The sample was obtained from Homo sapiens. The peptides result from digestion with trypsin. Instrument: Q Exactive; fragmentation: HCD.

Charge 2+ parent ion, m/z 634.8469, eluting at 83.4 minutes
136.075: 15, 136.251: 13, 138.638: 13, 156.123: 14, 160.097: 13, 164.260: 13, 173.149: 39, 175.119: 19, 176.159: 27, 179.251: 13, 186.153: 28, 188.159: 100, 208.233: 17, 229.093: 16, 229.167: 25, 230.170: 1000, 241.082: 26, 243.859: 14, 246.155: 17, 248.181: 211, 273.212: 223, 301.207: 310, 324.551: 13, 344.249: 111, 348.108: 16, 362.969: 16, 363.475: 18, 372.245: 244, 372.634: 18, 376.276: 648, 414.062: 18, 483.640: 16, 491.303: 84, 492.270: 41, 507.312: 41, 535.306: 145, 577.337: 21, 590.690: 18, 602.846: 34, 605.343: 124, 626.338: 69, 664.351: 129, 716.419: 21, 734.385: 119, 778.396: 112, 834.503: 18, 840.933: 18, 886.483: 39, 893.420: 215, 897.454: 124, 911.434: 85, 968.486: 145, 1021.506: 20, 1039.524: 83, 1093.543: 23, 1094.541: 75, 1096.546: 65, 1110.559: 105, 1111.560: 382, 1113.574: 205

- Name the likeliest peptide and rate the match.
  [+229.1629]-AAYENDK[+229.1629] (confidence 99%)

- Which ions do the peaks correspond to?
  376.276: y1, 491.303: y2, 605.343: y3, 734.385: y4, 897.454: y5, 968.486: y6, 301.207: b1, 372.245: b2, 535.306: b3, 664.351: b4, 778.396: b5, 893.420: b6, 273.212: a1, 344.249: a2, 507.312: a3, 626.338: precursor-17^2+, 136.075: Y immonium, 230.170: tag ion

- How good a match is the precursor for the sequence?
  From the calculated m/z, 634.8480, an error of -1.7 ppm follows.

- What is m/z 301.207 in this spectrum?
  m/z 301.207 is identified as b1, representing the first residue (A), charge 1+.

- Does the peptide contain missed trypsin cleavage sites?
  The peptide contains none.